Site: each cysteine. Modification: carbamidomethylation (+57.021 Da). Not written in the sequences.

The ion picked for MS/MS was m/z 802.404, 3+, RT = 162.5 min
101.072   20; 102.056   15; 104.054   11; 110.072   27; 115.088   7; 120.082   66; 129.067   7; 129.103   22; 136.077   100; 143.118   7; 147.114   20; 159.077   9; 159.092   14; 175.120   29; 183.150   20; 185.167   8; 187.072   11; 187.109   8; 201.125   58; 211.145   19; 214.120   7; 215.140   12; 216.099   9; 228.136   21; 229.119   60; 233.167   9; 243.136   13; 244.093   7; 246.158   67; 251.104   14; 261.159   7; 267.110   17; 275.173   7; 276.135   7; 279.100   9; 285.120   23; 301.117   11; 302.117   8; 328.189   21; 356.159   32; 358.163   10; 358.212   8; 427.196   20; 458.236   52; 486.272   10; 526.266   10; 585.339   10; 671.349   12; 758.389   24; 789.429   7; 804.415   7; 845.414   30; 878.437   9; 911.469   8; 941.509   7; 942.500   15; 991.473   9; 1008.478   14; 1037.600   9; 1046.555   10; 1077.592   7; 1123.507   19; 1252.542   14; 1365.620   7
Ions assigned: y1 = 175.12; y2 = 246.16; y4 = 458.24; y6 = 671.35; y7 = 758.39; y8 = 845.41; y9 = 1008.48; y10 = 1123.51; y11 = 1252.54; y12 = 1365.62; b2 = 229.12; b3 = 328.19; b9 = 941.51; a2 = 201.13; GA internal = 129.07; DA-CO internal = 159.08; PL-CO internal = 183.15; DA internal = 187.07; PL internal = 211.15; NV internal = 214.12; LE-CO internal = 215.14; VQ internal = 228.14; LF-CO internal = 233.17; LE internal = 243.14; YS internal = 251.10; LF internal = 261.16; FGA internal = 276.14; DY internal = 279.10; LED internal = 358.16; PLF internal = 358.21; QPLF internal = 486.27; PLFGAV internal = 585.34; imm. Q = 101.07; imm. E = 102.06; imm. F = 120.08; imm. Y = 136.08
Proposed peptide: DLVQPLFGAVLEDYSSNVPDAR
Reliability: highly likely, 90%
Modified residues: none
Monoisotopic mass: 2404.1911 Da
Cleavages seen: 13 of 21
Protein: Exportin (CRM1, A0A1D8PRR9)
Position in protein: 780-801
Protein's organism: Candida albicans
Precursor neutral mass: 2404.190 Da

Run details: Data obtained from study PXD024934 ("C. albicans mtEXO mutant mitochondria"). Source species: Candida albicans. Recorded for this sample: material: isolated mitochondria; extract: FASP trypsin digest. Digested with trypsin. The spectra come from LTQ Orbitrap Elite, and fragmentation was by HCD.